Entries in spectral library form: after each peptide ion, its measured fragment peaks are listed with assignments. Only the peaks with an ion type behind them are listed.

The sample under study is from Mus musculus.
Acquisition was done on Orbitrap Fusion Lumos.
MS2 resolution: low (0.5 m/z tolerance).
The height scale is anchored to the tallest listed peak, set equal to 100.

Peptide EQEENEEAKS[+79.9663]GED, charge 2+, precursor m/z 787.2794
240.13 <100%> b2-H2O / 258.15 <26%> b2 / 369.21 <33%> b3-H2O / 389.17 <25%> y4-H3PO4
517.29 <44%> y5-H3PO4 / 545.37 <60%> y10-H3PO4 2+ / 741.40 <15%> b6-H2O
Estimated confidence: 0.99

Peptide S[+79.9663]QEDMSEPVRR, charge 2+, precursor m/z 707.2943
157.14 <4%> y1-H2O / 175.15 <15%> y1 / 198.13 <4%> b2-H3PO4 / 314.20 <5%> y2-NH3
327.14 <3%> b3-H3PO4 / 437.88 <23%> y7 2+ / 442.14 <7%> b4-H3PO4 / 495.34 <7%> y8 2+
510.32 <8%> y4-NH3 / 527.38 <9%> y4 / 559.84 <3%> y9 2+ / 624.00 <7%> y10 2+
658.50 <100%> precursor-H3PO4 2+ / 660.29 <3%> b6-H3PO4 / 726.49 <5%> y6-NH3 / 743.47 <3%> y6
972.54 <4%> y8-NH3
Estimated confidence: 0.99